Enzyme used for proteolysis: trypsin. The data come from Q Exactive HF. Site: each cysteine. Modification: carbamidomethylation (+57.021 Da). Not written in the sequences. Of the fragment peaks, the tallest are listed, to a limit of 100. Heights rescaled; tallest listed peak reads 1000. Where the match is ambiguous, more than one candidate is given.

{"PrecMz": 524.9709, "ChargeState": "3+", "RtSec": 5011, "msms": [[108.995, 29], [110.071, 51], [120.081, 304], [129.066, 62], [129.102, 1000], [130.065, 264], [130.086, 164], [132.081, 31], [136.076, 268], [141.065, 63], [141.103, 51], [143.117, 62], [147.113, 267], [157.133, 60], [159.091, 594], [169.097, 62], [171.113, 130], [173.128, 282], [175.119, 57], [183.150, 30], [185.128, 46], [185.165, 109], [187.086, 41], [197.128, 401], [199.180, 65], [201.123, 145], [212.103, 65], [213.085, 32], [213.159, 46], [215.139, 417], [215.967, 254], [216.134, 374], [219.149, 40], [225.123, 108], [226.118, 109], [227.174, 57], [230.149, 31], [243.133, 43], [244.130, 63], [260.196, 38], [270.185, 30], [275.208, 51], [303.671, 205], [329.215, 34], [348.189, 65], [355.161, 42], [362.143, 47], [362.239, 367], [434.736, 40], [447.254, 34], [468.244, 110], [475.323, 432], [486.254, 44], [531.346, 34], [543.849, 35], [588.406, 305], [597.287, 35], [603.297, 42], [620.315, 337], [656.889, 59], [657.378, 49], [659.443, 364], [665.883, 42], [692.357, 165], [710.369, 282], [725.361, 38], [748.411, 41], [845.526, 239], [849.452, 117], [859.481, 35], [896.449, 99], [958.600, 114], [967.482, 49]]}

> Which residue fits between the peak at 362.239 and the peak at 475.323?
Gap: 113.084 | Match: leucine or isoleucine (L/I) | Residue mass: 113.084

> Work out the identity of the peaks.
- y1 +K, 147.113
- y2 +K, 275.208
- y3 +S, 362.239
- y4 +I, 475.323
- y5 +L, 588.406
- y6 +A, 659.443
- y7 +W, 845.526
- y8 +L, 958.600
- y9^2 +K, 543.849
- y11^2 +ED, 665.883
- b2 +EL, 243.133
- y1-H2O, 129.102
- y1-NH3, 130.086
- y11-H2O^2, 656.889
- y11-NH3^2, 657.378
- b2-H2O, 225.123
- b5-H2O, 597.287
- b6-H2O, 710.369
- b7-H2O, 896.449
- b8-H2O, 967.482
- a2, 215.139
- internal ISK, 329.215
- internal LEDK, 486.254
- imm(W), 159.091

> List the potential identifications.
ELEDKLWALISKK - high, 99%

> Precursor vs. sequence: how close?
The error is -0.9 ppm relative to the theoretical m/z of 524.9714.

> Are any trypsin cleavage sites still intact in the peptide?
2 in total, after K5 and K12.

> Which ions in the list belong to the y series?
y1, y2, y3, y4, y5, y6, y7, y8, y9 and y11.

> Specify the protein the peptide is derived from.
Energy-coupling factor transporter ATP-binding protein EcfA1 (ecfA1, Q8DRR9), residues 268 to 280.